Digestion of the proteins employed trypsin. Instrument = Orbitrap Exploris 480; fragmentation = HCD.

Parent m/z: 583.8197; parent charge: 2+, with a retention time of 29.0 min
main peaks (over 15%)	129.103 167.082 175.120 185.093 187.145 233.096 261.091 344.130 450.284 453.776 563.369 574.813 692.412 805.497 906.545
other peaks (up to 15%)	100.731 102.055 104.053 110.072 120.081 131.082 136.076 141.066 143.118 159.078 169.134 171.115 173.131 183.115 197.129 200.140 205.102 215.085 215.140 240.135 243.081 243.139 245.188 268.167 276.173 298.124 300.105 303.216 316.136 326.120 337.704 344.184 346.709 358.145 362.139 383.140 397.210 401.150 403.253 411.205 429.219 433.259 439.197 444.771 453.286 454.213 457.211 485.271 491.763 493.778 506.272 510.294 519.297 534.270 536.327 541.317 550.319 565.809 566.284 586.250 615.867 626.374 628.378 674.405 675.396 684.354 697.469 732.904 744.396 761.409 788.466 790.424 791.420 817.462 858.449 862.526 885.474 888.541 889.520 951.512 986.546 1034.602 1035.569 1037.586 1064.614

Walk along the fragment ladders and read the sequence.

Precursor m/z 583.8197, charge 2+, neutral mass 1165.625 Da.

y series, C-terminal residue first, counted from water plus a proton (19.018):
y1 175.120: +156.102 = R
y2 303.216: +128.096 = K
y3 450.284: +147.068 = F
y4 563.369: +113.085 = L/I
y5 692.412: +129.043 = E
y6 805.497: +113.085 = L/I
y7 906.545: +101.048 = T
y8 1037.586: +131.041 = M
The whole peptide (MH+) lies 129.05 above the last y ion, matching E

b ladder as read from the N-terminus, with a proton (1.007) as the base:
b2 261.091: +260.084 = a gap (could be E + M, in either order)
b3 362.139: +101.048 = T

Answer: the peptide is EMTLELFKR, with calculated mass 1165.617 Da. The masses do not tell L from I, so that choice is not read from the ladders.

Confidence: 0.99
Annotation: 692.41 [y5] | 906.55 [y7] | 563.37 [y4] | 805.50 [y6] | 233.10 [a2] | 574.81 [parent-H2O²⁺] | 450.28 [y3] | 453.78 [y7²⁺] | 344.13 [b3-H2O] | 175.12 [y1] | 261.09 [b2] | 187.15 [TL-CO internal] | 403.25 [y6²⁺] | 519.30 [y8²⁺] | 362.14 [b3] | 457.21 [b4-H2O] | 243.08 [b2-H2O] | 102.06 [a1] | 303.22 [y2] | 215.14 [TL internal] | 120.08 [immonium F] | 197.13 [TL-H2O internal] | 674.41 [y5-H2O] | 104.05 [immonium M] | 344.18 [TLE internal] | 444.77 [y7-H2O²⁺] | 889.52 [y7-NH3] | 346.71 [y5²⁺] | 337.70 [y5-H2O²⁺] | 888.54 [y7-H2O] | 1037.59 [y8] | 510.29 [y8-H2O²⁺] | 433.26 [y3-NH3] | 276.17 [FK internal] | 788.47 [y6-NH3]